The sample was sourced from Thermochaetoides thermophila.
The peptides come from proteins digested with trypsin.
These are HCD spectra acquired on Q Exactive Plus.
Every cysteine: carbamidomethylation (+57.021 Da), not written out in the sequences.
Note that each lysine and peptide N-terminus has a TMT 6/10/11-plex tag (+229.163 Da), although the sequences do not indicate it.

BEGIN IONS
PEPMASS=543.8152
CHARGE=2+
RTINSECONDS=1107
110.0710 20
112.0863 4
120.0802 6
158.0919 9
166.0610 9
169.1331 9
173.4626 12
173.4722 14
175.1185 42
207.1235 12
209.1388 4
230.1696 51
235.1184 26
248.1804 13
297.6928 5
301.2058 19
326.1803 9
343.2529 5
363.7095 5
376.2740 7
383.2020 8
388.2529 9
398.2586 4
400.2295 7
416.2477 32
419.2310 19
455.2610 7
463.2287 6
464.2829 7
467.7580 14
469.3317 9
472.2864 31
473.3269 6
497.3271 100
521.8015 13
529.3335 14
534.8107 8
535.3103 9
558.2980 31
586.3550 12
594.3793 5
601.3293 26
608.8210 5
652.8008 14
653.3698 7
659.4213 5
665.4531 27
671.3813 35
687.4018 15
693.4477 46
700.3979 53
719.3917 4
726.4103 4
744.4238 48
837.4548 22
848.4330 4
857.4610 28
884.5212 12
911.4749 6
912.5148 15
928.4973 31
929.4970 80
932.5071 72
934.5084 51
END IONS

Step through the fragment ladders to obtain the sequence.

The 2+ precursor at m/z 543.8152 corresponds to a neutral mass of 1085.616 Da.

y ladder from the C-terminus, baseline water + proton = 19.018:
y1 175.1185: +156.1007 = R
y? 400.2295: +225.1110 = a gap, perhaps P + Q
y? 558.2980: +158.0685 = a gap, perhaps A + S, or G + T
y? 671.3813: +113.0833 = L/I
What remains between the final y ion and the whole peptide (MH+)? 415.24 = W with the terminal +229.16

b ladder (N-terminus first), start = proton (1.007):
b1 416.2477: +415.2404 = W with the terminal +229.16
b2 529.3335: +113.0858 = L/I
b3 586.3550: +57.0215 = G
b4 687.4018: +101.0468 = T
b5 744.4238: +57.0220 = G
b7 912.5148: +168.0910 = a gap, perhaps A + P
What remains between the final b ion and the whole peptide (MH+, less water)? 156.10 = R

So far the sequence reads WLGTG{168.0910}R, with masses in place of the unread parts. Any L could be I.

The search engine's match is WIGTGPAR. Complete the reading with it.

168.0910: PA, 168.090 by calculation
Whole peptide: calculated 1085.618 Da, measured 1085.616.

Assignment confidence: 0.99
Marked peaks: 112.0863: imm R-NH3 | 158.0919: y1-NH3 | 175.1185: y1 | 230.1696: cleaved tag | 326.1803: y3-NH3 | 383.2020: y4-NH3 | 388.2529: a1 | 400.2295: y4 | 416.2477: b1 | 529.3335: b2 | 534.8107: precursor-H2O(2+) | 535.3103: precursor-H2O(2+) 13C | 558.2980: y6 | 586.3550: b3 | 653.3698: y7-H2O | 671.3813: y7 | 687.4018: b4 | 726.4103: b5-H2O | 744.4238: b5 | 884.5212: a7 | 912.5148: b7
Probably co-isolated: APVPVPHVEPLSR (3+), giving 398.2586: b2 | 472.2864: y4 | 497.3271: b3 | 594.3793: b4 | 601.3293: y5 | 693.4477: b5 | 700.3979: y6 | 837.4548: y7 | 934.5084: y8